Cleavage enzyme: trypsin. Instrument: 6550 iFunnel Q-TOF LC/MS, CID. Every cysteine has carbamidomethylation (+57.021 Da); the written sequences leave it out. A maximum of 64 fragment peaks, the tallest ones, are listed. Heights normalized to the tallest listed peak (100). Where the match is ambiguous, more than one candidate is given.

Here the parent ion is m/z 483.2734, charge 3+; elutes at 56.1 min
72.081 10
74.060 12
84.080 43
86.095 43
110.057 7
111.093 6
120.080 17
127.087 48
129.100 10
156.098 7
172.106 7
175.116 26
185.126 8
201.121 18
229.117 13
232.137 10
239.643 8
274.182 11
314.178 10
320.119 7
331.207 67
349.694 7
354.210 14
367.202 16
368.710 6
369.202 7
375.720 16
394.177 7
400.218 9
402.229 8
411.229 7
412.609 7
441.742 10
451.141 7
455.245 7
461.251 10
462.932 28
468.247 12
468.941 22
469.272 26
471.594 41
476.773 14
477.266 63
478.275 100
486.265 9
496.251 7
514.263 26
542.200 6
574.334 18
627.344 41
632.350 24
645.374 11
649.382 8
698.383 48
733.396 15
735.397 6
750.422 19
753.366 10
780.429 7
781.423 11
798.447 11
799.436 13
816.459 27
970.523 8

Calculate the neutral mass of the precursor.
1446.798 Da, from (m/z − 1.00728) × 3.

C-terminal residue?
R, that is, arginine.

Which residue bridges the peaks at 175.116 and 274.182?
The two peaks differ by 99.066; this matches valine (V), residue mass 99.068.

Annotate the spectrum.
m/z 175.116: y1+ +R
m/z 274.182: y2+ +V
m/z 331.207: y3+ +G
m/z 478.275: y4+ +F
m/z 239.643: y4++
m/z 649.382: y5+ +K(carb)
m/z 750.422: y6+ +T
m/z 375.720: y6++
m/z 411.229: y7++ +A
m/z 514.263: b4+
m/z 627.344: b5+ +L
m/z 314.178: b5++
m/z 698.383: b6+ +A
m/z 349.694: b6++
m/z 799.436: b7+ +T
m/z 400.218: b7++
m/z 970.523: b8+ +K(carb)
m/z 461.251: y4-NH3+
m/z 632.350: y5-NH3+
m/z 733.396: y6-NH3+
m/z 402.229: y7-H2O++
m/z 367.202: b3-H2O+
m/z 496.251: b4-H2O+
m/z 781.423: b7-H2O+
m/z 476.773: b8-H2O++
m/z 486.265: a4+
m/z 477.266: precursor-H2O+++
m/z 185.126: int LA
m/z 201.121: int VE-CO
m/z 229.117: int VE
m/z 72.081: imm(V)
m/z 74.060: imm(T)
m/z 86.095: imm(L/I)
m/z 120.080: imm(F)

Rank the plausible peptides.
ERVELATK(carb)FGVR
Assignment confidence: 0.90

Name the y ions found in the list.
y1, y2, y3, y4, y5, y6 and y7.

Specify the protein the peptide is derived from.
NADP-dependent oxidoreductase domain-containing protein (L484_022319, W9QJ44, Morus notabilis), residues 82 to 93.

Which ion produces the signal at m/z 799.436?
mz=799.436; ion=b7+; description=the first 7 residues (ERVELAT), charge 1+

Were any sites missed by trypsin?
Yes; the enzyme missed 1, after R2.